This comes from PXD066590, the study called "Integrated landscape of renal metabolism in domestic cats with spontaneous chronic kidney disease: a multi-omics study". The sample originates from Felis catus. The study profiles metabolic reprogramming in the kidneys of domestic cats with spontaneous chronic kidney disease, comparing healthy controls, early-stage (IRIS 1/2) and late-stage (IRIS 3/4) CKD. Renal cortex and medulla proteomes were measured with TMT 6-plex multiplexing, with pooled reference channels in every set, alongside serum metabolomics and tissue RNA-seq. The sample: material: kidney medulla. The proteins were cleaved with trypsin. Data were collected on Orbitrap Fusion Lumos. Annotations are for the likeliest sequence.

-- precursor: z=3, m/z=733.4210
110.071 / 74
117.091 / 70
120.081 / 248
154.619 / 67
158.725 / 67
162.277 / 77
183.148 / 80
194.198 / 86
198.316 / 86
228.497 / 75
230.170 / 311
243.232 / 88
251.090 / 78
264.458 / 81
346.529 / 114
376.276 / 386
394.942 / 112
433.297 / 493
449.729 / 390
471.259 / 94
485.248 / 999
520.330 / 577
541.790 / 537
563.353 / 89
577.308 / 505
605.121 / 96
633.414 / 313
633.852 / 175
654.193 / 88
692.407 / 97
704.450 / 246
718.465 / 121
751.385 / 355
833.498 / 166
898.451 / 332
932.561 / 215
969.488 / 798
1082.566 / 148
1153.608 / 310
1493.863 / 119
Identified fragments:
- y1, 376.276
- y2, 433.297
- y3, 520.330
- y4, 633.414
- y5, 704.450
- y6, 833.498
- y7, 932.561
- b5, 751.385
- b6, 898.451
- b7, 969.488
- b8, 1082.566
- b9, 1153.608
- imm F, 120.081
- whole tag, 230.170
Possible sequences: {"[TMT6plex]-GTSFEFALAIVEALSGK[TMT6plex]": "confident, 99%"}
Mods: a TMT 6/10/11-plex tag on the N-terminus and a TMT 6/10/11-plex tag on K17; Molecular formula: C96[13C]8H166N20[15N]2O29; Precursor error: +0.5 ppm; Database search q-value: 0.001; Protein: DJ-1/PfpI domain-containing protein (PARK7, A0ABI7ZWL6); Location: 139-155; Species: Felis catus; Specificity: one end was not made by the enzyme; Residues the ladder does not order: G1-E5